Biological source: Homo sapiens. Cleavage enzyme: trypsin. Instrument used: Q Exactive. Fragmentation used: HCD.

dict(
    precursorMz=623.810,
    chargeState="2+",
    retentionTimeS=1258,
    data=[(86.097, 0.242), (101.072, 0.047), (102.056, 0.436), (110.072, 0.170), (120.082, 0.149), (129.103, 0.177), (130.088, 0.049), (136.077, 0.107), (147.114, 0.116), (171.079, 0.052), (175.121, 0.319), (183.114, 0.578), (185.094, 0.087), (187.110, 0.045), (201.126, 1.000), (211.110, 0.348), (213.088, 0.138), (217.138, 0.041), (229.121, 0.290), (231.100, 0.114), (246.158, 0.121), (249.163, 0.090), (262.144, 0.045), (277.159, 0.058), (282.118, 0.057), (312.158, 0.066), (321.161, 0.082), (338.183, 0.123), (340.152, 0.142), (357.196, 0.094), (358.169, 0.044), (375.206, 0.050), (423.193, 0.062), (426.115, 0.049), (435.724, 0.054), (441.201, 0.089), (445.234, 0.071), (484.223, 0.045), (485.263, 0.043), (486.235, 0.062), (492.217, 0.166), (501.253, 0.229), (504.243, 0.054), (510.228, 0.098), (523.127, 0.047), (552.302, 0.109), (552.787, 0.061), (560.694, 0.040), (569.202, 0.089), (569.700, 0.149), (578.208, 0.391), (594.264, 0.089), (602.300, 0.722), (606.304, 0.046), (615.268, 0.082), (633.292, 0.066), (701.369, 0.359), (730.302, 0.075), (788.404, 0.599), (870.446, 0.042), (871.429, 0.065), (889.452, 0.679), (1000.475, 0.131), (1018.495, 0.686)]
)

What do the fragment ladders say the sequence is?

The precursor, m/z 623.810 with charge state 2+, has neutral mass 1245.605 Da.

y fragments, read from the C-terminus, starting with one water and one proton (19.018):
y1 175.121: +156.103 = R
y2 338.183: +163.062 = Y
y3 501.253: +163.070 = Y
y4 602.300: +101.047 = T
y5 701.369: +99.069 = V
y6 788.404: +87.035 = S
y7 889.452: +101.048 = T
y8 1018.495: +129.043 = E
Remaining mass between the last y ion and MH+: 228.12 = a gap consistent with D + L/I, or E + V

b series, reading in from the N-terminus, initial value a proton (1.007):
b2 229.121: +228.114 = a gap consistent with D + L/I, or E + V
b3 358.169: +129.048 = E

So far the sequence reads <228.114>ETSVTYYR, with masses in place of the unread parts.

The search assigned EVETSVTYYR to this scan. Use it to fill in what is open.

228.114 = EV (calculated 228.111)
Calculated mass 1245.588 Da; observed 1245.605 Da.

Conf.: firm, 99%
Peak labels:
a(1) 102.056
immonium Y 136.077
y(1) 175.121
SV internal 187.110
a(2) 201.126
b(2)-H2O 211.110
ET-H2O internal 213.088
b(2) 229.121
ET internal 231.100
y(2)-NH3 321.161
y(2) 338.183
b(3)-H2O 340.152
b(3) 358.169
b(4)-H2O 441.201
y(7)++ 445.234
y(3)-NH3 484.223
y(3) 501.253
y(4) 602.300
y(5) 701.369
y(6) 788.404
y(7) 889.452
y(8) 1018.495